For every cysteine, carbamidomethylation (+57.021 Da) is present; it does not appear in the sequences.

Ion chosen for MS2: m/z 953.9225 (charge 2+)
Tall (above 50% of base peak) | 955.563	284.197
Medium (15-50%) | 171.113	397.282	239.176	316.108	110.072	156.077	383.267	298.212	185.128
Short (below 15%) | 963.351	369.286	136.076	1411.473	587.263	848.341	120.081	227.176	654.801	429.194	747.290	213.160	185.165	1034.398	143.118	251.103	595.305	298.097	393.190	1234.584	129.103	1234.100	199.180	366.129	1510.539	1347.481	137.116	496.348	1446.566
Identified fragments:
imm H 110.072
a2 143.118
y1 156.077
b2 171.113
internal AI 185.128
internal LV-CO 185.165
internal IL-CO 199.180
internal LV 213.160
internal IL 227.176
b3 284.197
y2-H2O 298.097
internal AIL 298.212
y2 316.108
a4 369.286
b4 397.282
y3 429.194
b5 496.348
y5 587.263
y6 747.290
y7 848.341
y8 963.351
y9 1034.398
y12 1411.473
y13-CH4SO 1446.566
y13 1510.539
Best match: VAILVDDM(+15.99)ADTCGTICH (confidence 99%)
Mods: oxidation on M8
Elemental formula: C77H127N21O29S3
Monoisotopic mass: 1905.8271 Da
Mass error: +1.8 ppm
Share of listed intensity explained: 62%
Bonds covered: 12 of 16
Neutral mass: 1905.830 Da

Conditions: The material is from Homo sapiens. Experimental condition: material: formalin-fixed paraffin-embedded tumor tissue; clinical group: diffuse large B-cell lymphoma; mixed: patient tumor and super-SILAC cell line standard; extract: tryptic peptides, strong anion exchange fractionation. Spectra were acquired by HCD fragmentation.